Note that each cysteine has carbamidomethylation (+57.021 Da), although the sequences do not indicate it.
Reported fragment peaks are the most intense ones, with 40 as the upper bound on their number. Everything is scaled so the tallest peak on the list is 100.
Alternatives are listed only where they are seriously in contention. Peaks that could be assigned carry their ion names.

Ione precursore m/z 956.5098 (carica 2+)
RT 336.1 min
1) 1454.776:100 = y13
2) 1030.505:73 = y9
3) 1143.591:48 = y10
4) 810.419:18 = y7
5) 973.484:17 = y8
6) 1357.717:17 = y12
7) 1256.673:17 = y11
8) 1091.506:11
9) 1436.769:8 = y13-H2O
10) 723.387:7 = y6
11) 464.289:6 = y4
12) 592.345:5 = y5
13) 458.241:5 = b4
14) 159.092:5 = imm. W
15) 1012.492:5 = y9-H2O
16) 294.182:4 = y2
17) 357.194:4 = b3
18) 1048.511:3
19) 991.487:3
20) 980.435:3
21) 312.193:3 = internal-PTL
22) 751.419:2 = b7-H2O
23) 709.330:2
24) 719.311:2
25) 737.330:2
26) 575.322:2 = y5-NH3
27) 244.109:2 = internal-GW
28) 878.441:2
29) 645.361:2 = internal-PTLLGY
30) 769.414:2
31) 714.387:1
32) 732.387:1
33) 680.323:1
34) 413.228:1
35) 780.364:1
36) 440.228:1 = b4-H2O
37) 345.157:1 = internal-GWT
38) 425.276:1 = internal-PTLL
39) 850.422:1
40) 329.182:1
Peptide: LGWTPTLLGYSMQGLFK
ID confidence: 0.99
Modifications: none
Theoretical neutral mass: 1910.9964 Da
Share of listed intensity explained: 90%
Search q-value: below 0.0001
Protein: Phosphate carrier protein, putative (BN1205_029620, B9PRN1)
Protein positions: 242-258
Protein's organism: Toxoplasma gondii
Observed mass: 1911.005 Da
Order not fixed by the main ion series: L1-W3, G14-L15, F16-K17

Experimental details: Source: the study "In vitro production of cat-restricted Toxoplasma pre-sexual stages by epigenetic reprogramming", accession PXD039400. The study covers Homo sapiens and Toxoplasma gondii RH. Experimental condition: strain: RH AP2XII-1 mAID / AP2XI-2 mAID; material: infected human foreskin fibroblast cells; genotype: AP2XII-1 and AP2XI-2 conditional double knockdown (auxin-inducible degron); treatment: indole-3-acetic acid (AP2 depletion); time: 48 h; medium: DMEM with 10% fetal bovine serum. Enzymatic digestion was performed using trypsin. The measurements were made on Q Exactive HF.